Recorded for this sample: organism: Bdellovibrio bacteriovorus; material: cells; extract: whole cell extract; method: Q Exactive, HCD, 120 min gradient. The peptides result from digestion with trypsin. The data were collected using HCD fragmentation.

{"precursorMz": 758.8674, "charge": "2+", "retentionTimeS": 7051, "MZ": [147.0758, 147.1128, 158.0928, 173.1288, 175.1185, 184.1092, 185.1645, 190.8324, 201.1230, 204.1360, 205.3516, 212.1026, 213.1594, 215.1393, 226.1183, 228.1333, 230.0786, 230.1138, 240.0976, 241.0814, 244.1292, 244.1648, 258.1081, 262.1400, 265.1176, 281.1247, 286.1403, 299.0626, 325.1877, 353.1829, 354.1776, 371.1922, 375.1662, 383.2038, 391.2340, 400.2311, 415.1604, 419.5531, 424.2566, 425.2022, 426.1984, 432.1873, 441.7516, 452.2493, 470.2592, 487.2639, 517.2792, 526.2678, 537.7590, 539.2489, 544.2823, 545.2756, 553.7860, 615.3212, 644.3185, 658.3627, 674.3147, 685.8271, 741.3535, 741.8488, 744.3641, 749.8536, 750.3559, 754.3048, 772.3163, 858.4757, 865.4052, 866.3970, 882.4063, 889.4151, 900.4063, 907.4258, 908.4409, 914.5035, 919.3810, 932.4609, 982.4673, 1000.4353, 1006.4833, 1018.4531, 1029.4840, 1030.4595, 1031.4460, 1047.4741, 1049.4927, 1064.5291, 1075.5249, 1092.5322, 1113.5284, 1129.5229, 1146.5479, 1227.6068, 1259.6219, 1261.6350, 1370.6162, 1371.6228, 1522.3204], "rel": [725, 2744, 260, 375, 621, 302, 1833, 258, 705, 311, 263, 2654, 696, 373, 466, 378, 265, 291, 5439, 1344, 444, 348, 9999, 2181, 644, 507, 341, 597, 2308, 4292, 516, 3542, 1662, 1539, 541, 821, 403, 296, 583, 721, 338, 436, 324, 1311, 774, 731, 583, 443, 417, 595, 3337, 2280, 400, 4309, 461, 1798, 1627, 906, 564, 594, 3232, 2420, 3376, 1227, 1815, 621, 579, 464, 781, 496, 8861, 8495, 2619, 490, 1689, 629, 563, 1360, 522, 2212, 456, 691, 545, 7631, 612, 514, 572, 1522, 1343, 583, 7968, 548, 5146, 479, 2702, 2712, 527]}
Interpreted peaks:
258.1081 b2
900.4063 y7
1146.5479 y9
1047.4741 y8
240.0976 b2-H2O
1259.6219 y10
353.1829 b3-H2O
371.1922 b3
750.3559 precursor-NH3^2
147.1128 y1
1371.6228 b11+i
1370.6162 b11
262.1400 y2
185.1645 int. IV-CO
1092.5322 b9
241.0814 b2-NH3
452.2493 b4-H2O
754.3048 int. PE(+21.98)INYD
685.8271 y11-NH3^2
470.2592 b4
425.2022 y3
213.1594 int. IV
265.1176 int. E(+21.98)I
539.2489 y4
1129.5229 y9-NH3
865.4052 b7
244.1292 y2-H2O
228.1333 int. IN
230.1138 a2
Leading candidate: EQIVFPEINYDK with a sodium ion in place of a proton (+21.982 Da) (unlocalised)
How sure: good, 90%
Source protein: Large ribosomal subunit protein uL5 (rplE, Q6MJ25) | Residues: 134-145 | Protein's organism: Bdellovibrio bacteriovorus | Neutral mass: 1515.720 Da